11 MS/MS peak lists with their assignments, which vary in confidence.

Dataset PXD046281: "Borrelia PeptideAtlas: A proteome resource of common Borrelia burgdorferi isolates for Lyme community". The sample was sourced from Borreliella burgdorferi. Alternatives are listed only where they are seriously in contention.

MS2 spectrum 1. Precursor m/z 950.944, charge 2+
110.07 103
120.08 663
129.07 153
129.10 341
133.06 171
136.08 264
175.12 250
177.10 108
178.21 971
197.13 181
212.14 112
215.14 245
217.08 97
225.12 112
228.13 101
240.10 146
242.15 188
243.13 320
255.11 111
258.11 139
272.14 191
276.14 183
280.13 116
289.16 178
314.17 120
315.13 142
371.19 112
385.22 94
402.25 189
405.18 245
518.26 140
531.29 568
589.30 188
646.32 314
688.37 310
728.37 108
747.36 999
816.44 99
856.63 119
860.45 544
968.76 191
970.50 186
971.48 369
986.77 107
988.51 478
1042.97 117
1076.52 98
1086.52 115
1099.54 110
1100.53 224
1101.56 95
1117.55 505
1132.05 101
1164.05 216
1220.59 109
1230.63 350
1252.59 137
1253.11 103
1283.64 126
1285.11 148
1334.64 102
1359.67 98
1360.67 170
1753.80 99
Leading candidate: KEY(+79.97)LEGLDLNN(+0.98)EINR
Confidence: very high, 98%
Bond coverage: 6 of 14
Peak assignments: 136.08 -> imm. Y, 175.12 -> y1, 272.14 -> y2-17, 289.16 -> y2, 385.22 -> y3-17, 402.25 -> y3, 531.29 -> y4, 646.32 -> y5, 1101.56 -> y9

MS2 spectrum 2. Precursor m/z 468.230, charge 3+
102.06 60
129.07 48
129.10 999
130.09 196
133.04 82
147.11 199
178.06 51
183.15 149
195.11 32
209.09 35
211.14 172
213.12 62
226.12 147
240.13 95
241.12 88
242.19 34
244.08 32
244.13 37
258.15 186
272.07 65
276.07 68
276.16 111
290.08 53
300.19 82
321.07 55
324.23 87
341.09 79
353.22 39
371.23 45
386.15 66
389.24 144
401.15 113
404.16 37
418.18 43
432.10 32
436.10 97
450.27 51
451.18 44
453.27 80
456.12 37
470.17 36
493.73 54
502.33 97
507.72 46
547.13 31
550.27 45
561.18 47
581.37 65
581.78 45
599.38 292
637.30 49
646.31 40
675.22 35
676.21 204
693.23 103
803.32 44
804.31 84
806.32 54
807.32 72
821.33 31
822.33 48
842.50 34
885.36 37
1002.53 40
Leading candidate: KDTLT(+79.97)FDLIEK
Confidence: moderate, 75%
Lower-ranked matches: KDT(+79.97)LTFDLIEK - very low, 20%
The doubt is over which residue is modified.
Peak assignments (first sequence): 102.06 -> imm. E, 129.10 -> y1-18, 130.09 -> y1-17, 147.11 -> y1, 226.12 -> b2-18, 244.13 -> b2, 258.15 -> y2-18, 276.16 -> y2, 371.23 -> y3-18, 389.24 -> y3, 502.33 -> y4

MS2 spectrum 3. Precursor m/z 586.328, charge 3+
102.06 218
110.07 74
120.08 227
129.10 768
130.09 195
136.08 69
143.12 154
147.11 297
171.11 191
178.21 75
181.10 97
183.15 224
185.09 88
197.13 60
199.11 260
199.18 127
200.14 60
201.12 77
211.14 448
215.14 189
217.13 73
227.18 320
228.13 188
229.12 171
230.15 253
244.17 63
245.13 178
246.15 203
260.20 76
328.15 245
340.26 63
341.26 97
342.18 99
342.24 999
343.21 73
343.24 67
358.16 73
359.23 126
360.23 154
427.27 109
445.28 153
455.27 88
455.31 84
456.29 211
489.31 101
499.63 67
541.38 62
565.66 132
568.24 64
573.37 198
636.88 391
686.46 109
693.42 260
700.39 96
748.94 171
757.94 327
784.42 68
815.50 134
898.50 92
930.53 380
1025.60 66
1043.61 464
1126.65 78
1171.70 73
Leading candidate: unidentified

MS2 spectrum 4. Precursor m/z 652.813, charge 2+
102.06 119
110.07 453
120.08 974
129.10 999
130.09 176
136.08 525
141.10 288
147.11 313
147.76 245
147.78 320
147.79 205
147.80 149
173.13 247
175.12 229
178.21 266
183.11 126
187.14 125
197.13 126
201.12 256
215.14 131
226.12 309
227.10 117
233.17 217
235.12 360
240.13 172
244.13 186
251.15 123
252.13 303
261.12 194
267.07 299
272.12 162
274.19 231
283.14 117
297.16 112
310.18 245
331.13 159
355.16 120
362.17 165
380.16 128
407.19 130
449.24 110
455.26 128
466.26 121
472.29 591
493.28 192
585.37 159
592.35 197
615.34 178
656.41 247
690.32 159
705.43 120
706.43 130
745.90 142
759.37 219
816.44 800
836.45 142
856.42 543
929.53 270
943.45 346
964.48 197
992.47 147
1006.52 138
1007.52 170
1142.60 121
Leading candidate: no peptide assigned

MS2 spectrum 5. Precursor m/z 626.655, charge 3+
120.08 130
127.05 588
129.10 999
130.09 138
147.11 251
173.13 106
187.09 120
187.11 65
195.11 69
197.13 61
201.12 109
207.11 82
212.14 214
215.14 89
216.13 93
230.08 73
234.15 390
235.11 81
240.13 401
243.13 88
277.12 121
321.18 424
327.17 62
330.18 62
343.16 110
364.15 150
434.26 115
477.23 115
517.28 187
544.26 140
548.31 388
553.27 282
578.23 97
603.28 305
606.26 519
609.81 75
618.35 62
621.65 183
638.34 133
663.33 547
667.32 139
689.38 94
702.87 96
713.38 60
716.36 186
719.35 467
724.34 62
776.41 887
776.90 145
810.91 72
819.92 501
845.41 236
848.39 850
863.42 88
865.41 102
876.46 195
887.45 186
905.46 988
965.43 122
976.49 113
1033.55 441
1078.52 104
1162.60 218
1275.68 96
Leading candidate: unidentified

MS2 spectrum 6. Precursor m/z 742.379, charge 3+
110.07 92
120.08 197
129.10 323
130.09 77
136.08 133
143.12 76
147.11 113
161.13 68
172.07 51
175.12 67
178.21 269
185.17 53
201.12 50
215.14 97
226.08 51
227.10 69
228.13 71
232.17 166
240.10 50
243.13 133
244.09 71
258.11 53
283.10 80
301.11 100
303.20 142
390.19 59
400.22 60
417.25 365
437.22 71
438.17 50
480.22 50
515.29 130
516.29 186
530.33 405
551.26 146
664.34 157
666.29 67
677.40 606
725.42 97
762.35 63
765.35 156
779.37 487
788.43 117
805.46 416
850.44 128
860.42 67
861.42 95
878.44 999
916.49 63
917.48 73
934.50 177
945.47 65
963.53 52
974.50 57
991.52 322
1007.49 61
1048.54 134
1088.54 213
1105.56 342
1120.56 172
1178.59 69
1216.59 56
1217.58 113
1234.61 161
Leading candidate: (+42.01)-SNKLT(+79.97)LLDITNLIC(+57.02)KNN(+0.98)K
Confidence: low, 40%
Lower-ranked matches: (+42.01)-SNKLT(+79.97)LLDITNLIC(+57.02)KN(+0.98)NK - very low, 30%; (+42.01)-SNKLT(+79.97)LLDITN(+0.98)LIC(+57.02)KNNK - very low, 20%; (+42.01)-S(+79.97)NKLTLLDITNLIC(+57.02)KN(+0.98)NK - very low, 5%
The doubt is over which residue is modified.
Peak assignments (first sequence): 129.10 -> y1-18, 130.09 -> y1-17, 147.11 -> y1, 226.08 -> b2-18, 244.09 -> b2, 390.19 -> b6^2, 666.29 -> b5, 762.35 -> b6-17, 779.37 -> b6, 991.52 -> y16^2, 1007.49 -> b8, 1048.54 -> y17^2, 1088.54 -> y9-17, 1105.56 -> y9, 1120.56 -> b9

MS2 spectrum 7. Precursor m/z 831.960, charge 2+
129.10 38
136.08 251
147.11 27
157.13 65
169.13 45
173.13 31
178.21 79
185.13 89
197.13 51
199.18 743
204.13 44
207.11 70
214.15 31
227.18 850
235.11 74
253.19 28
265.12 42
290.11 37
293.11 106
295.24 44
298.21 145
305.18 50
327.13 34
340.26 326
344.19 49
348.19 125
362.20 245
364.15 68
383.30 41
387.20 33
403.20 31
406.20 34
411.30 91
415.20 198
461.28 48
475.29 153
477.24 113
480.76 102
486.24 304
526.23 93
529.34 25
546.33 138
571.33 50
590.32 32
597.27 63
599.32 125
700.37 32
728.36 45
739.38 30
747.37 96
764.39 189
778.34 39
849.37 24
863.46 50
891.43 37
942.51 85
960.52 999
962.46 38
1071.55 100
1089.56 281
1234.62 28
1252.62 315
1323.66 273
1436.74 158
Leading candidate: unassigned

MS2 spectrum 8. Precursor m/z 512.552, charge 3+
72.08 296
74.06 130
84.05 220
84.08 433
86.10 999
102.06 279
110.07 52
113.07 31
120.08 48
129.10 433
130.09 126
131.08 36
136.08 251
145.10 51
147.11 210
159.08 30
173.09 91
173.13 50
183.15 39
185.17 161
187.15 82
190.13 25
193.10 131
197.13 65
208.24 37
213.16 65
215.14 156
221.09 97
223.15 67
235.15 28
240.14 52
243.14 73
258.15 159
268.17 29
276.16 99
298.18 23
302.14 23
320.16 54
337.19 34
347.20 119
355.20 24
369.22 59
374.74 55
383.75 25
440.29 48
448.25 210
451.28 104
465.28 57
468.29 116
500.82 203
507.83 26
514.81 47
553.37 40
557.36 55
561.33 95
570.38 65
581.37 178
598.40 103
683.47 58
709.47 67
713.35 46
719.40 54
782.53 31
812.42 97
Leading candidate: no reliable match

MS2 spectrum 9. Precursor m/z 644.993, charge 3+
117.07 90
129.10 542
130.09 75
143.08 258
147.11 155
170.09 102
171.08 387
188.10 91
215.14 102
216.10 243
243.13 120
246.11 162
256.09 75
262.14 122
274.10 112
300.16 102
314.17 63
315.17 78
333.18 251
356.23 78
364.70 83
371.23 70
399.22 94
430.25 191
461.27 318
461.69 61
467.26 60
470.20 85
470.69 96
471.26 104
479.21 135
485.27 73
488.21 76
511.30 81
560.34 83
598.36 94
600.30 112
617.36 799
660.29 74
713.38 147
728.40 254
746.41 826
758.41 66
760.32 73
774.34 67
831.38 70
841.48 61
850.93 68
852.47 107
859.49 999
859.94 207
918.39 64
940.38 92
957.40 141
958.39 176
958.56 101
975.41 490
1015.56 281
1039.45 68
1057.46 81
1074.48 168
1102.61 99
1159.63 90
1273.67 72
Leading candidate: no peptide assigned

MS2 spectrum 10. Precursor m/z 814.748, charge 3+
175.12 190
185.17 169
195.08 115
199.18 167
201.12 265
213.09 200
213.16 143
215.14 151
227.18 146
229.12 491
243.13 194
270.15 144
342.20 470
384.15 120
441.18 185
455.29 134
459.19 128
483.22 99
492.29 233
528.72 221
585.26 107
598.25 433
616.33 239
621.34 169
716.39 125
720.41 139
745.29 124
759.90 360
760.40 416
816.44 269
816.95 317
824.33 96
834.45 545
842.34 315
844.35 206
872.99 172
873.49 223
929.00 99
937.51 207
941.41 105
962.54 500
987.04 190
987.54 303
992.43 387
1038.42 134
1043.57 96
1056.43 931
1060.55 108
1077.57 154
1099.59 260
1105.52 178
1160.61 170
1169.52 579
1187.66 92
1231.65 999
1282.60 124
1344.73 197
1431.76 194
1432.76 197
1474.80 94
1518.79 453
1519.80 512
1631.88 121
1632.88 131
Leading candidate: not identified

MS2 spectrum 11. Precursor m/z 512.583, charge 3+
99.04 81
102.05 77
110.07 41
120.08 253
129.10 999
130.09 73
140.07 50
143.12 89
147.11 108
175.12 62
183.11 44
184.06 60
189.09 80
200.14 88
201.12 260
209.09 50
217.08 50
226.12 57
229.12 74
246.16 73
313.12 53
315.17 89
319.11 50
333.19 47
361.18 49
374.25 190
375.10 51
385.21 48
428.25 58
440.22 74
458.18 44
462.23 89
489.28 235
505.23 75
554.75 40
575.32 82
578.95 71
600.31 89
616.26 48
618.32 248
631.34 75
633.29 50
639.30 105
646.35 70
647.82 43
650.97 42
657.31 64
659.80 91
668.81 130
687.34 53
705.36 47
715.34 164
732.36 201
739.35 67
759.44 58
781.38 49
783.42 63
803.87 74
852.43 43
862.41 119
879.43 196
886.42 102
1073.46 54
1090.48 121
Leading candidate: unidentified